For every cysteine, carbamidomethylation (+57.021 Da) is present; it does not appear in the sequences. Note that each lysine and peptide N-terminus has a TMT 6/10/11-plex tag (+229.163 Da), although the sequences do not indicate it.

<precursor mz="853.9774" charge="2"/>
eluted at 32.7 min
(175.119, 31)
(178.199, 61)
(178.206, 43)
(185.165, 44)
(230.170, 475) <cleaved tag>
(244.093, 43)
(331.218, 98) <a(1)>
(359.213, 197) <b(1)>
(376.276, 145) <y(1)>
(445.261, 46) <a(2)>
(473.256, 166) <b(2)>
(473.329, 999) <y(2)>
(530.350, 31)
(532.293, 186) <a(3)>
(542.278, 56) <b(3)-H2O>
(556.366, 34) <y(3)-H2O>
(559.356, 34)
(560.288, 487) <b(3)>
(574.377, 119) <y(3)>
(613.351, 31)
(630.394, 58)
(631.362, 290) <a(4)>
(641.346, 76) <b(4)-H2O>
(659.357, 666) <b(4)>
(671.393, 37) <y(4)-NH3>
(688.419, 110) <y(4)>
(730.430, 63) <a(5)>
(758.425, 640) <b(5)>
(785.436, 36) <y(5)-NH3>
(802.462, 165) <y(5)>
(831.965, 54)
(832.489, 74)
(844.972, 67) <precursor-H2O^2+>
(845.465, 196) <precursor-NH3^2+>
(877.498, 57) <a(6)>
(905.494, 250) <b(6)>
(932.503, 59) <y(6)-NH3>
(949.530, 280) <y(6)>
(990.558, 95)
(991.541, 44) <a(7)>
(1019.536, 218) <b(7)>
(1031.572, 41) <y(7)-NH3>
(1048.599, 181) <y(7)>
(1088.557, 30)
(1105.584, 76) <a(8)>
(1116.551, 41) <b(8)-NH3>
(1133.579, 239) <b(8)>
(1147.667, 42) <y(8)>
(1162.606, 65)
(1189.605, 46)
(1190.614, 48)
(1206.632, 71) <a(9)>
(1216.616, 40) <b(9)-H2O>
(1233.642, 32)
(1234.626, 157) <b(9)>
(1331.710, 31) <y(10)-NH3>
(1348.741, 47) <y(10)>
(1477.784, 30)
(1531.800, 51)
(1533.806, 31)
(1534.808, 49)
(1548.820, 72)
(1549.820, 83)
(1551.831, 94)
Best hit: ENSVVFNNTPK
Probability: 99%
Modifications: only the fixed ones
Mass error: -0.1 ppm
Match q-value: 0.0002
Protein's organism: Mus musculus
Measured neutral mass: 1705.940 Da
Residues the ladder does not order: none

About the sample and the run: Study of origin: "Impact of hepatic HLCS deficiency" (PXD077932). Sample species: Mus musculus. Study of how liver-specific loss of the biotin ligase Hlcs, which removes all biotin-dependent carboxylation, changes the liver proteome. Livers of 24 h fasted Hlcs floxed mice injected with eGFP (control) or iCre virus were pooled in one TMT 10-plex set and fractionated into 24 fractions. The sample: run type: fraction series; material: liver; genotype: Hlcs floxed; time: 24 h fasted; tmt mix: eGFP-injected control and iCre-injected Hlcs liver knockout; fraction: 2. Peptides were produced with trypsin as the protease. Fragmentation by HCD; spectra measured on Orbitrap Fusion Lumos.